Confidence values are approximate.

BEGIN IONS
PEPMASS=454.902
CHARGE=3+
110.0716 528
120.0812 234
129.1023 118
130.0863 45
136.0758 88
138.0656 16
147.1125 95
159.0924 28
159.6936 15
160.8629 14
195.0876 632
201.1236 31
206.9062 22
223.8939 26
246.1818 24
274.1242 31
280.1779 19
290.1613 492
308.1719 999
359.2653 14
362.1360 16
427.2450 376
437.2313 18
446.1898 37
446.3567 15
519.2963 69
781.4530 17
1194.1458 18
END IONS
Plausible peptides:
1. SKDDIDGLC[Carbamidomethyl]IVK (0.90)
PTMs: carbamidomethylation on C9
Molecular formula: C57H99N15O21S
Theoretical neutral mass: 1361.6861 Da
Intensity explained: 10%
Bonds covered: 5 of 11
Protein match: 5-formaminoimidazole-4-carboxamide-1-(Beta)-D-ribofuranosyl 5'-monophosphate ligase (purP1, A0A060HJF9)
Protein positions: 99-110
Order not shown by the fragments: S1-D4, I5-L8
Peak assignments: y1-H2O = 129.1023; y1-NH3 = 130.0863; y1 = 147.1125; y2 = 246.1818; y3 = 359.2653; b4 = 446.1898; y4 = 519.2963

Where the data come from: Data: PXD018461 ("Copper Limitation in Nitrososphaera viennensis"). Species sampled: Nitrososphaera viennensis EN76. Sample details: strain: EN76; material: cells; treatment: copper limitation (TETA chelator); time: 13 days; extract: TRIzol protein extract. Digestion protease: trypsin. Analysis was carried out on Q Exactive Plus. These are deconvoluted peaks, so an ion of higher charge, the precursor included, can appear at its 1+ m/z.